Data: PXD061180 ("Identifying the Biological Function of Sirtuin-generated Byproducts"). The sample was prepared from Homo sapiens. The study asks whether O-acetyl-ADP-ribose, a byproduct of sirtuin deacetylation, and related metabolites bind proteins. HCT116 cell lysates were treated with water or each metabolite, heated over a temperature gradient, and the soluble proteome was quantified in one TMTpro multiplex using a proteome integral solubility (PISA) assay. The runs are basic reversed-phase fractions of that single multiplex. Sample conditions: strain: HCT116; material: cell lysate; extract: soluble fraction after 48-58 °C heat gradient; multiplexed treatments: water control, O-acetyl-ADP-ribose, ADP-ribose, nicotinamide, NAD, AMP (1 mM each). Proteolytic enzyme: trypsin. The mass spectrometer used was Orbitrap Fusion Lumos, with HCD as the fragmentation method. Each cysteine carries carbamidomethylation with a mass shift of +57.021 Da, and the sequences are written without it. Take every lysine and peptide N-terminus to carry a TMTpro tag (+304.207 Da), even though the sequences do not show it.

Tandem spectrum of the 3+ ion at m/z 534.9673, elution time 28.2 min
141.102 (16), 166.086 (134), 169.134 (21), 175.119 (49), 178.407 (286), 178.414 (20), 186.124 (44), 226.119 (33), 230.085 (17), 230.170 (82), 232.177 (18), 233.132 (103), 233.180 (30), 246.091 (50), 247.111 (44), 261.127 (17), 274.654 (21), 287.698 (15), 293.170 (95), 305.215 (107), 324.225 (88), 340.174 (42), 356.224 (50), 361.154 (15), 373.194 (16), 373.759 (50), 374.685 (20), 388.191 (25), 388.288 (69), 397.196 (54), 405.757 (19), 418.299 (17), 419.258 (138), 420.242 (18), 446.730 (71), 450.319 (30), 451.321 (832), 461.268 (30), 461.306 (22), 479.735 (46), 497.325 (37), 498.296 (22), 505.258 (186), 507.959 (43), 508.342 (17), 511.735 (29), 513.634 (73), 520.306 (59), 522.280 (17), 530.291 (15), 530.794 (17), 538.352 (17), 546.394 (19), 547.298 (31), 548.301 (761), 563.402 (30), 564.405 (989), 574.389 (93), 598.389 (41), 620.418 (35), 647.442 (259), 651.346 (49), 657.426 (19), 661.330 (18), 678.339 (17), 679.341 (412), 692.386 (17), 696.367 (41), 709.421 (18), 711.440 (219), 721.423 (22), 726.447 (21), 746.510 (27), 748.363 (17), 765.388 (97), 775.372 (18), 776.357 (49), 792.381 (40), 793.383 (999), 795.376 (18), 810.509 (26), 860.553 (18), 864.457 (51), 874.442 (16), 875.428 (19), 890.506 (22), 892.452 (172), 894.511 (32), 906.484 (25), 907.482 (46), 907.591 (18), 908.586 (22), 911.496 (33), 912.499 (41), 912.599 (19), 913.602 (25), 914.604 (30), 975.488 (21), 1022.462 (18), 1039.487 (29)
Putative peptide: NEMNVM[+15.9949]LK
Certainty: 99%
Alternative assignments: none
Molecular formula: C56[13C]14H121N13[15N]4O20S2 | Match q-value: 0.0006 | Taxon: Homo sapiens | Stretches of unproven order: none
Assigned peaks:
int. M[+15.9949]L-CO	233.132
int. MN	246.091
int. VM[+15.9949]	247.111
int. M[+15.9949]L	261.127
tag ion	305.215
y3-CH4SO^2	324.225
y3^2	356.224
int. NVM[+15.9949]	361.154
y4-CH4SO^2	373.759
y4^2	405.757
b1	419.258
y1	451.321
precursor-CH4SO^3	513.634
a2	520.306
b2-H2O	530.291
y2-H2O	546.394
b2	548.301
y2	564.405
y3-CH4SO	647.442
a3	651.346
b3-H2O	661.330
b3	679.341
y3	711.440
y4-CH4SO	746.510
a4	765.388
b4-H2O	775.372
b4-NH3	776.357
b4	793.383
y4	810.509
y5-CH4SO	860.553
a5	864.457
b5-H2O	874.442
b5-NH3	875.428
b5	892.452
b6-CH4SO	975.488
b6-NH3	1022.462
b6	1039.487